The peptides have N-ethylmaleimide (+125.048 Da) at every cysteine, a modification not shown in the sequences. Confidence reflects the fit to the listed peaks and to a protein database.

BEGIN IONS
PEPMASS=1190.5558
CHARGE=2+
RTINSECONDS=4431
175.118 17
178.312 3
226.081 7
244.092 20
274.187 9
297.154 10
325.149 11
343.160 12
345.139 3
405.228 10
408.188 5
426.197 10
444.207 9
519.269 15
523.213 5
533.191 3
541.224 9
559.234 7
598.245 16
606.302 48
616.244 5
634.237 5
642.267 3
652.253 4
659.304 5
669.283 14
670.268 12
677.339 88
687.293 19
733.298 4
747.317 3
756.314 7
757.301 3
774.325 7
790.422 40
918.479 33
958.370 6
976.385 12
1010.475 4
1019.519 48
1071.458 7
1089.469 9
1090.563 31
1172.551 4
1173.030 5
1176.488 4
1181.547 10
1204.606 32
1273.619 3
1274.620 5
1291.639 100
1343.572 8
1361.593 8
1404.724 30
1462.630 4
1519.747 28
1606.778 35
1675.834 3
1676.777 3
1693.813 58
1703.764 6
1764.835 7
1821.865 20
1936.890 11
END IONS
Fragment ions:
175.118	y1+
274.187	y2+
405.228	y3+
519.269	y4+
606.302	y5+
677.339	y6+
790.422	y7+
918.479	y8+
1019.519	y9+
1090.563	y10+
1204.606	y11+
1291.639	y12+
1404.724	y13+
1519.747	y14+
1606.778	y15+
1693.813	y16+
1764.835	y17+
1821.865	y18+
1936.890	y19+
244.092	b2+
343.160	b3+
444.207	b4+
559.234	b5+
687.293	b7+
774.325	b8+
976.385	b10+
1089.469	b11+
1176.488	b12+
1462.630	b15+
1703.764	b17+
1273.619	y12-H2O+
1274.620	y12-NH3+
1676.777	y16-NH3+
1010.475	y20-H2O++
226.081	b2-H2O+
325.149	b3-H2O+
426.197	b4-H2O+
541.224	b5-H2O+
598.245	b6-H2O+
669.283	b7-H2O+
670.268	b7-NH3+
756.314	b8-H2O+
757.301	b8-NH3+
958.370	b10-H2O+
1071.458	b11-H2O+
1343.572	b14-H2O+
1181.547	precursor-H2O++
345.139	int. TDGA
Suggested sequence: ENVTDGASSDISNATQIASNMVR, probability 99%
Mods: none
Precursor mass error: -0.1 ppm
Share of listed intensity explained: 92%
Neutral mass: 2379.097 Da
Order not fixed by the main ion series: E1-N2

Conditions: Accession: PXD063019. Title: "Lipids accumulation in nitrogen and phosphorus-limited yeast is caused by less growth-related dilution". Species listed for the study: Yarrowia lipolytica and Rhodotorula toruloides. Sample details: strain: IFO0880; material: cells; method: label-free data-dependent acquisition, Orbitrap Fusion Lumos. Digest: trypsin. Fragmentation was done with HCD.